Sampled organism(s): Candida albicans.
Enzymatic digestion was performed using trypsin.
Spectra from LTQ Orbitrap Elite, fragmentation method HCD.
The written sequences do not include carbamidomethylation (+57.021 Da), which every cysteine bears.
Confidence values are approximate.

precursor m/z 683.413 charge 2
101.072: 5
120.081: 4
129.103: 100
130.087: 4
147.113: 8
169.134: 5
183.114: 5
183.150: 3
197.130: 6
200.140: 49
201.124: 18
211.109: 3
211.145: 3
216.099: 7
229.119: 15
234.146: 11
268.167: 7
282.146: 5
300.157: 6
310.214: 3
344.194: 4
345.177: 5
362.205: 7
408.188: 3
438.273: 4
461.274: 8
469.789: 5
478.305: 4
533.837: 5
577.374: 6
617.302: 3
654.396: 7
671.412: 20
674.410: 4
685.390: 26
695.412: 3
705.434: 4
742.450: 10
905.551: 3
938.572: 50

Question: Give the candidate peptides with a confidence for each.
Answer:
  EVAKPVAPIVQSK, secure

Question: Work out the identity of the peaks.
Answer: 101.07 Q immonium, 129.10 y(1)-18, 130.09 y(1)-17, 147.11 y(1), 169.13 int. PV-28, 183.15 int. PI-28, 197.13 int. PV, 200.14 int. AK, 201.12 a(2), 211.11 b(2)-18, 211.15 int. PI, 216.10 int. QS, 229.12 b(2), 234.15 y(2), 268.17 int. PVA, 282.15 b(3)-18, 300.16 b(3), 310.21 int. PIV, 344.19 y(3)-18, 345.18 y(3)-17, 362.21 y(3), 438.27 int. PIVQ, 461.27 y(4), 469.79 y(9)^2, 478.31 int. PVAPI, 533.84 y(10)^2, 577.37 int. PVAPIV, 671.41 y(6), 674.41 parent-18^2, 695.41 b(7), 742.45 y(7), 905.55 b(9), 938.57 y(9)

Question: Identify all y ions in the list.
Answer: y1, y2, y3, y4, y6, y7, y9 and y10.

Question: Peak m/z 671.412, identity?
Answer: m/z 671.412 is labelled y(6), which refers to the last 6 residues (PIVQSK), charge 1+.